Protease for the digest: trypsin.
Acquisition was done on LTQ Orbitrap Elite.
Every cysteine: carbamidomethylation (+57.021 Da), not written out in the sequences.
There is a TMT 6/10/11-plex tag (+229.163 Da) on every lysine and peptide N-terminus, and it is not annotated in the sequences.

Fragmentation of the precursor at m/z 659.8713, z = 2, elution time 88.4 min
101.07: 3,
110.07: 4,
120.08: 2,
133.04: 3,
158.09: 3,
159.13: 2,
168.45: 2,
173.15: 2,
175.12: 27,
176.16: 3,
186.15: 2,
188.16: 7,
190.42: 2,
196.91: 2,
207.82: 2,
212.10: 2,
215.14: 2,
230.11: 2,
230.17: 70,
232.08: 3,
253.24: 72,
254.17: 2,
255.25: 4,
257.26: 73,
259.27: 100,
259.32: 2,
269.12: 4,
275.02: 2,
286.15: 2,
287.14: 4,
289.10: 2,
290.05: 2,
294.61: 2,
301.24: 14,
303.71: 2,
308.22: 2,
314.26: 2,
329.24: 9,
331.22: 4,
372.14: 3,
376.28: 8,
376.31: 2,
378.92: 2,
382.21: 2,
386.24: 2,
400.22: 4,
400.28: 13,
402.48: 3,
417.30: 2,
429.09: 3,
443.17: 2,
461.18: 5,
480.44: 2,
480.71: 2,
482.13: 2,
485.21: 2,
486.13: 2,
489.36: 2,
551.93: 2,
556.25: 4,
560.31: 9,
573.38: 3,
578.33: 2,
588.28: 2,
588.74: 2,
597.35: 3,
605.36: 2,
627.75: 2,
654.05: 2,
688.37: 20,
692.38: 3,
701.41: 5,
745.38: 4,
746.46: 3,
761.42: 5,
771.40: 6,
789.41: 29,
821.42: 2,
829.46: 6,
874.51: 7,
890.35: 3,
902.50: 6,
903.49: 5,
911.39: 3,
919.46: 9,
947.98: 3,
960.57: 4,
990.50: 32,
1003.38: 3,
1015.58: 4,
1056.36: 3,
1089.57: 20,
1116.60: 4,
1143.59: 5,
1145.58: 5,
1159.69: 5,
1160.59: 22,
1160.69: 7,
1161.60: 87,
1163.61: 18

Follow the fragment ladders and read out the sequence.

The precursor ion at m/z 659.8713 carries charge 2+, so its neutral mass is 1317.728 Da.

y-ion series, C-terminus onward, starting at 19.018 (water plus a proton):
y1 175.12: +156.10 = R
y ion 919.46: +744.34 = unidentified residues
y ion 990.50: +71.04 = A
Step from the final y ion to the whole peptide (MH+): 328.24 = V with the terminal +229.16

b series, read from the N-terminus, starting from a proton (1.007):
b1 329.24: +328.23 = V with the terminal +229.16
b2 400.28: +71.04 = A
b3 560.31: +160.03 = C(+57.02)
b4 688.37: +128.06 = Q
b5 789.41: +101.04 = T
b6 902.50: +113.09 = L/I
b7 1015.58: +113.08 = L/I
(MH+ - H2O) less the final b ion: 285.14 = possibly E + R, or V + W

The complement of y 175.12 lies 129.04 from b 1015.58: E

VACQTILER is the matched peptide, and its calculated mass is 1317.728 Da. These steps cannot tell L from I.

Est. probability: 99%
Explained peaks: y1 175.12, y7 919.46, y8 990.50, b1 329.24, b2 400.28, b3 560.31, b4 688.37, b5 789.41, b6 902.50, b7 1015.58, y1-NH3 158.09, y2-H2O 286.15, y2-NH3 287.14, y3-NH3 400.22, b5-H2O 771.40, a1 301.24, a5 761.42, int ACQT 461.18, imm Q 101.07, imm C(cam) 133.04, tag ion 230.17